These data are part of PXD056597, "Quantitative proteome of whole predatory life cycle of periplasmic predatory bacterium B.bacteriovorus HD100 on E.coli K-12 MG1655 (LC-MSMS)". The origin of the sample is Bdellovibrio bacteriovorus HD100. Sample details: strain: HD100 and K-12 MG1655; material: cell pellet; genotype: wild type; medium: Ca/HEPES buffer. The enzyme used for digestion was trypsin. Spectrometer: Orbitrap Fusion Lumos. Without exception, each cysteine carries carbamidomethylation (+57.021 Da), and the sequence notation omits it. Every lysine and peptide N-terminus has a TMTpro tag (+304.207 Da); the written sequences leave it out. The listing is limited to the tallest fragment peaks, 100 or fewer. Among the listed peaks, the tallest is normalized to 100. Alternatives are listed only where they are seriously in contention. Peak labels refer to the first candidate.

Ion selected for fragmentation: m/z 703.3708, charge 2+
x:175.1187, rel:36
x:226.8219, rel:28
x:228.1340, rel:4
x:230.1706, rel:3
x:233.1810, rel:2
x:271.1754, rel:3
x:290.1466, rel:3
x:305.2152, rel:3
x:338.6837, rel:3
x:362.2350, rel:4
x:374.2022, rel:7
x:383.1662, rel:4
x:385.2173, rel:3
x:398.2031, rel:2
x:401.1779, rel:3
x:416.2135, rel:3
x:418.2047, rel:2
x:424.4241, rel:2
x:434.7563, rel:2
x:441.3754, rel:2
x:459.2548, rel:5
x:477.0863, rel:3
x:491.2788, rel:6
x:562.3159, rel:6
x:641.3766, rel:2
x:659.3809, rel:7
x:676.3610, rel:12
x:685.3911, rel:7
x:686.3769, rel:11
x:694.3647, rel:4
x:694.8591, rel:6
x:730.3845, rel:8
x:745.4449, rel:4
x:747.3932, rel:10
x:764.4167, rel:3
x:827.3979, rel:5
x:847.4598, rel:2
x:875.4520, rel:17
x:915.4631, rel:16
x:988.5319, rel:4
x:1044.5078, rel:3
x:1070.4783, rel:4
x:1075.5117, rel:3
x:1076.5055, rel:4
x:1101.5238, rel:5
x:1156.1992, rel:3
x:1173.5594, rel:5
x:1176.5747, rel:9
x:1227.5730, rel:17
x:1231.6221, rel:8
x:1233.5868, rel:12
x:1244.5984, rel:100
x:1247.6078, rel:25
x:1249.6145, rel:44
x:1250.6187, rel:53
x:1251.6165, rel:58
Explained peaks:
175.1187 → y1
290.1466 → y2
418.2047 → y3
730.3845 → y6
915.4631 → y8
1044.5078 → y9
362.2350 → b1
491.2788 → b2
562.3159 → b3
676.3610 → b4
747.3932 → b5
875.4520 → b6
988.5319 → b7
1231.6221 → b9
401.1779 → y3-17
827.3979 → y7-17
847.4598 → a6
694.3647 → parent-18(2+)
694.8591 → parent-17(2+)
305.2152 → cleaved tag
Top hit: GEANAQLQDR
Match probability: 0.99
Mods: only the fixed ones
Formula: C51[13C]7H97N17[15N]2O21
Theoretical neutral mass: 1404.7282 Da
Share of listed intensity explained: 26%
Source protein: YicC family protein (Bd1567, Q6MMQ8)
Residues: 178-187
Taxon: Bdellovibrio bacteriovorus
Measured neutral mass: 1404.727 Da